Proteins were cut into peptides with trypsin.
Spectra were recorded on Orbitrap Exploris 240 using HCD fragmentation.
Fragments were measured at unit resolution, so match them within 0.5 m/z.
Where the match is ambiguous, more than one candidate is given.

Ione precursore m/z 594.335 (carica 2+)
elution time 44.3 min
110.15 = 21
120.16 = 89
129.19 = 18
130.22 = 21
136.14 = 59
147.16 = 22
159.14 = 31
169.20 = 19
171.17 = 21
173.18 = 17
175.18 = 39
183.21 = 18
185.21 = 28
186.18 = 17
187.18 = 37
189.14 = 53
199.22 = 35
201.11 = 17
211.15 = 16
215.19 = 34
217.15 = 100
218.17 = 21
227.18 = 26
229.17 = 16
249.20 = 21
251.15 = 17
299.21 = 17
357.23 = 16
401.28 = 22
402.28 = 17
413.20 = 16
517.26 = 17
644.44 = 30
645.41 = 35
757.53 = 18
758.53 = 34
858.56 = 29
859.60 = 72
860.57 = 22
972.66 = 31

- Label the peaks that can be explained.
  y1 +R at 175.18, y3 +LL at 401.28, y5 +QD at 644.44, y6 +I at 757.53, y7 +T at 858.56, b2 +SE at 217.15, b2-H2O at 199.22, b4-H2O at 413.20, a2 at 189.14

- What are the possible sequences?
  SEITIQDLLR [confident]

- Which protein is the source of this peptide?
  Quinone oxidoreductase-like protein 2-like (LOC552665, A0A7M6UW21), residues 294 to 303.